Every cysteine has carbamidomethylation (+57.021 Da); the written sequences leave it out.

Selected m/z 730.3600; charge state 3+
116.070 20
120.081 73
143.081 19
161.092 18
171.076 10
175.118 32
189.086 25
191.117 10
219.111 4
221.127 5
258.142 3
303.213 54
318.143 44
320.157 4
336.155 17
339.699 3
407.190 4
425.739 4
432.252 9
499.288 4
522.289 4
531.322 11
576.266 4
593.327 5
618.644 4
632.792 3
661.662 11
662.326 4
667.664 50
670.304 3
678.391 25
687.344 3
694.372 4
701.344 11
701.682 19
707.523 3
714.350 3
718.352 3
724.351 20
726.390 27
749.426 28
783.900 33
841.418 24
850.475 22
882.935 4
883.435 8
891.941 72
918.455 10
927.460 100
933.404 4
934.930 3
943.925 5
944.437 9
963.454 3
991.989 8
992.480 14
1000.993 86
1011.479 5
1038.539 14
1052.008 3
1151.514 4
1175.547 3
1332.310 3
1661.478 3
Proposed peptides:
  STFATDDRKEGMTAFVEKR, probability 0.99
Modifications: none | Chemical formula: C93H149N27O32S | Calculated mass: 2188.0583 Da | Precursor mass error: -0.0 ppm | Taxon: Homo sapiens | Order taken from the database: R8-E10, G11-M12
Ions assigned: 175.118 = y1; 303.213 = y2; 432.252 = y3; 531.322 = y4; 678.391 = y5; 339.699 = y5(2+); 749.426 = y6; 850.475 = y7; 425.739 = y7(2+); 1038.539 = y9; 726.390 = y12(2+); 783.900 = y13(2+); 841.418 = y14(2+); 891.941 = y15(2+); 927.460 = y16(2+); 618.644 = y16(3+); 1000.993 = y17(2+); 667.664 = y17(3+); 701.344 = y18(3+); 189.086 = b2; 336.155 = b3; 407.190 = b4; 576.266 = b10(2+); 670.304 = b12(2+); 943.925 = b17(2+); 882.935 = y15-H2O(2+); 883.435 = y15-NH3(2+); 918.455 = y16-H2O(2+); 991.989 = y17-H2O(2+); 992.480 = y17-NH3(2+); 171.076 = b2-H2O; 318.143 = b3-H2O; 934.930 = b17-H2O(2+); 161.092 = a2; 724.351 = prec-H2O(3+); 191.117 = internal-FA-CO; 219.111 = internal-FA; 258.142 = internal-KE; 320.157 = internal-TFA; 120.081 = immonium F; 701.682 = y18(3+) 13C

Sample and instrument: The sample originates from Homo sapiens. The experiment used HCD for fragmentation.